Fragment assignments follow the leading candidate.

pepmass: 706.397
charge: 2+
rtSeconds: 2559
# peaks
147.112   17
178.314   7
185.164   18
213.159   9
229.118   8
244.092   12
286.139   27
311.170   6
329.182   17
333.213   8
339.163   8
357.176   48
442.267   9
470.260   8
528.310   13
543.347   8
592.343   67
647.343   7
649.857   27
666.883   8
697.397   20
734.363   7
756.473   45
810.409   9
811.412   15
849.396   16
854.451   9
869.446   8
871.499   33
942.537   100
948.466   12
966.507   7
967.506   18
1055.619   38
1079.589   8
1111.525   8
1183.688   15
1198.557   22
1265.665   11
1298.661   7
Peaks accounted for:
y1 +K 147.112
y3 +SV 333.213
y5 +PL 543.347
y7 +GR 756.473
y8 +D 871.499
y9 +A 942.537
y10 +I 1055.619
y10++ 528.310
y12 +GA 1183.688
y12++ 592.343
y13++ +D 649.857
b2 +LD 229.118
b3 +G 286.139
b4 +A 357.176
b5 +I 470.260
b9 869.446
b10 +P 966.507
b11 +L 1079.589
b13 +SV 1265.665
b4-H2O 339.163
a4 329.182
a5 442.267
prec-H2O++ 697.397
internal DGA 244.092
Proposed sequence: LDGAIADGRPLSVK (confidence 99%)
Mods: none
Matched intensity: 76%
Residues the ladder does not order: G8-R9, S12-V13

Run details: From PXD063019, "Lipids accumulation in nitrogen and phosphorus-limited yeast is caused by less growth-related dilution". Organisms in this study: Yarrowia lipolytica and Rhodotorula toruloides. Experimental condition: strain: IFO0880; material: cells; method: label-free data-dependent acquisition, Orbitrap Fusion Lumos. Enzymatic digestion was performed using trypsin. Fragmentation mode: HCD.